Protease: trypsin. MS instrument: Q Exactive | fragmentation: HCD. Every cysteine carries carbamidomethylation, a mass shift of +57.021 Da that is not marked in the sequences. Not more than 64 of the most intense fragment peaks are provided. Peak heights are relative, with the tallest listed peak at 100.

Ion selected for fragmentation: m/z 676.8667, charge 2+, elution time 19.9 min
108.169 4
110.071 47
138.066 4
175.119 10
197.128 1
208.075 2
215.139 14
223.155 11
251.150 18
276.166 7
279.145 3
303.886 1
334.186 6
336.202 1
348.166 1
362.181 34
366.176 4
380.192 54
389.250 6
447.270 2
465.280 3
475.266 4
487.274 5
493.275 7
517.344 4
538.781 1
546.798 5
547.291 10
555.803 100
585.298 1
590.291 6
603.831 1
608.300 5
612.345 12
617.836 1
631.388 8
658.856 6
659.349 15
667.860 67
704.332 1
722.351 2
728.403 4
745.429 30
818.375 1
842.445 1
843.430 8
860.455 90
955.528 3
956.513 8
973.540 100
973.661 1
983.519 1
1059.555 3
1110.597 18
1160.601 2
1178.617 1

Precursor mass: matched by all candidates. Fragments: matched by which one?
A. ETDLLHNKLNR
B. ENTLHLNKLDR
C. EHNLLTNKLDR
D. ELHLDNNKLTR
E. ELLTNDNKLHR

Answer D: ELHLDNNKLTR. Looking at matched b and y ions, we get 3 for A, 3 for B, 3 for C, 17 for D and 5 for E.

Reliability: 0.99
Interpreted peaks: imm(H) 110.071, y1 175.119, a2 215.139, LH-28 internal 223.155, LH internal 251.150, y2 276.166, b3-18 362.181, HLD internal 366.176, b3 380.192, y3 389.250, a4 465.280, b4-18 475.266, y8^2 487.274, b4 493.275, y4 517.344, y9-18^2 546.798, y9-17^2 547.291, y9^2 555.803, b5-18 590.291, y10-17^2 603.831, b5 608.300, y10^2 612.345, y5 631.388, p-18^2 667.860, b6-18 704.332, b6 722.351, y6-17 728.403, y6 745.429, b7-18 818.375, y7-18 842.445, y7-17 843.430, y7 860.455, y8-18 955.528, y8-17 956.513, y8 973.540, b9-18 1059.555, y9 1110.597, b10-18 1160.601, b10 1178.617